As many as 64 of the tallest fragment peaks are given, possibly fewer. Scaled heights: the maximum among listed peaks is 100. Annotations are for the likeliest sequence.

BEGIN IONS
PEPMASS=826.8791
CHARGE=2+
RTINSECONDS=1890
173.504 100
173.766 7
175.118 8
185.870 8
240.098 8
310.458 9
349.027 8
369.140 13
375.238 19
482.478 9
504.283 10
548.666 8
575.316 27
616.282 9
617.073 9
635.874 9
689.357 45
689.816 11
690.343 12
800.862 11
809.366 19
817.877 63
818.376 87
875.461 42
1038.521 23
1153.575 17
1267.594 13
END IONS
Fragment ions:
y1+ 175.118
y3+ 375.238
y4+ 504.283
y5+ 575.316
y6+ 689.357
y7+ 875.461
y8+ 1038.521
y10+ 1267.594
y11-NH3++ 689.816
b2-H2O+ 240.098
b3-NH3+ 369.140
parent-H2O++ 817.877
parent-NH3++ 818.376
Matches:
* QEQDNYK[Carboxymethyl]NAESLR 75%
* something else 25%
Measured neutral mass: 1651.744 Da

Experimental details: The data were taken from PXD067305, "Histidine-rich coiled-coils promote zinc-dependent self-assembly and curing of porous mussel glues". Organism: Mytilus edulis. Peptides were generated by digestion with trypsin. The mass spectrometer was Orbitrap Fusion.